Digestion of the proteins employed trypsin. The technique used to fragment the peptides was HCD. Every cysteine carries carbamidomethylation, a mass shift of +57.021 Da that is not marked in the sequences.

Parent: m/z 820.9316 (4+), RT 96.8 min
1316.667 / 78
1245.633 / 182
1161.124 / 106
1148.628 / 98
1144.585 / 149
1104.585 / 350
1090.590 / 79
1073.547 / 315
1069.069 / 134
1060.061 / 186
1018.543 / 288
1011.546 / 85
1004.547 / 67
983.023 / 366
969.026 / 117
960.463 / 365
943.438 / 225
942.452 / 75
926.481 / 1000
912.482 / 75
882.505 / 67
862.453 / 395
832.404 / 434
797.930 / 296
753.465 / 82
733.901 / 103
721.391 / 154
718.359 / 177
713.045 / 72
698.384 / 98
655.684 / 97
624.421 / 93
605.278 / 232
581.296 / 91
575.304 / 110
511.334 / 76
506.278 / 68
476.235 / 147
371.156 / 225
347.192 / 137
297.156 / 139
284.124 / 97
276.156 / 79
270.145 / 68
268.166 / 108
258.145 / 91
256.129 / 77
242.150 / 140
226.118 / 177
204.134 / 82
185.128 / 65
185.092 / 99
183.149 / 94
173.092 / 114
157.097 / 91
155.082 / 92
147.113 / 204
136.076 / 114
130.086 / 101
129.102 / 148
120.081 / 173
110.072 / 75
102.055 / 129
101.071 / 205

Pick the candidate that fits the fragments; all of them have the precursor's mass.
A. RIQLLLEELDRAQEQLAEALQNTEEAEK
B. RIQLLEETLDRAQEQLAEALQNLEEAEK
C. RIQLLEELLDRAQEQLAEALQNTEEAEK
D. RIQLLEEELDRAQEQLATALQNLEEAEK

D fits best.

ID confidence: 99%
Marked peaks: imm. Q at 101.071, imm. E at 102.055, y1-H2O at 129.102, y1-NH3 at 130.086, y1 at 147.113, int AT-H2O at 155.082, int AT at 173.092, int LA at 185.128, int IQ at 242.150, y2-H2O at 258.145, y2 at 276.156, y3 at 347.192, y4 at 476.235, b8²⁺ at 506.278, b4 at 511.334, b14³⁺ at 575.304, y5 at 605.278, b5 at 624.421, b16³⁺ at 655.684, b11²⁺ at 698.384, b18³⁺ at 713.045, y6 at 718.359, b12²⁺ at 733.901, b6 at 753.465, b13²⁺ at 797.930, y7 at 832.404, b14²⁺ at 862.453, b7 at 882.505, b15²⁺ at 926.481, y8-H2O at 942.452, y8-NH3 at 943.438, y8 at 960.463, b16²⁺ at 983.023, b8 at 1011.546, b17²⁺ at 1018.543, b18-H2O²⁺ at 1060.061, b18²⁺ at 1069.069, y9 at 1073.547, b19²⁺ at 1104.585, y10 at 1144.585, b20²⁺ at 1161.124, y11 at 1245.633, y12 at 1316.667